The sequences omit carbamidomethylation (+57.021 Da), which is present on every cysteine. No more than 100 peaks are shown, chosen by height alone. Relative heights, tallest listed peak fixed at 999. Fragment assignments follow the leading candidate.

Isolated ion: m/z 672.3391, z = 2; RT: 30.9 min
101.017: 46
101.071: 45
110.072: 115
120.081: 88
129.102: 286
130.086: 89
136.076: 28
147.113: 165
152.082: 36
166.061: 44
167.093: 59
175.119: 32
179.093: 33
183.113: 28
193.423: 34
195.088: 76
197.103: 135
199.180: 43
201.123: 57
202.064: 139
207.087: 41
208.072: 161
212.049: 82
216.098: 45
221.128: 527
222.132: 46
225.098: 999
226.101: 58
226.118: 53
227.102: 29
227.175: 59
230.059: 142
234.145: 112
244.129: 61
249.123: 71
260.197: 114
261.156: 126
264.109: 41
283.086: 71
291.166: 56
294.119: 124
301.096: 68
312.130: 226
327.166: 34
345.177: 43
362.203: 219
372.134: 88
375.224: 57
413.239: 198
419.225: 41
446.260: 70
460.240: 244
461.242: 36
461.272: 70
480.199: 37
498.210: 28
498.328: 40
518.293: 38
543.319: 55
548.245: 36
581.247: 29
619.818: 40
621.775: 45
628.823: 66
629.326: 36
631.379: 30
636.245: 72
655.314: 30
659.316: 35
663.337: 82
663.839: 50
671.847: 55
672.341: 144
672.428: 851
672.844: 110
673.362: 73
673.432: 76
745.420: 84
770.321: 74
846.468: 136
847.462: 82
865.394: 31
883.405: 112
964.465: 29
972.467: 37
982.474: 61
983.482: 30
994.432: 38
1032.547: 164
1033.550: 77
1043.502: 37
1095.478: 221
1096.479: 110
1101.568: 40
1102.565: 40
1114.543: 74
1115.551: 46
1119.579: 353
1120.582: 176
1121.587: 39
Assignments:
147.11: y1
261.16: y2
362.20: y3
461.27: y4
745.42: y7
846.47: y8
1032.55: y9
1119.58: y10
628.82: y11++
225.10: b2
312.13: b3
498.21: b4
770.32: b7
883.41: b8
982.47: b9
129.10: y1-H2O
130.09: y1-NH3
244.13: y2-NH3
345.18: y3-NH3
1101.57: y10-H2O
619.82: y11-H2O++
207.09: b2-H2O
294.12: b3-H2O
480.20: b4-H2O
581.25: b5-H2O
865.39: b8-H2O
964.47: b9-H2O
197.10: a2
663.34: parent-H2O++
672.34: parent++
183.11: int(VT-H2O)
201.12: int(VT)
216.10: int(TN)
110.07: imm. H
226.10: b2 M+1
629.33: y11++ M+1
663.84: parent-H2O++ M+1
672.84: parent++ M+1
983.48: b9 M+1
1033.55: y9 M+1
1102.57: y10-H2O M+1
1120.58: y10 M+1
1121.59: y10 M+2
Call: SHSWTGNLVTNK
Est. probability: 99%
Precursor error: +0.5 ppm
Share of listed intensity explained: 49%
Precursor neutral mass: 1342.664 Da

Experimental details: organism=Homo sapiens. Experimental condition: material: saliva; clinical group: healthy; fraction: 6. Fragmentation = HCD.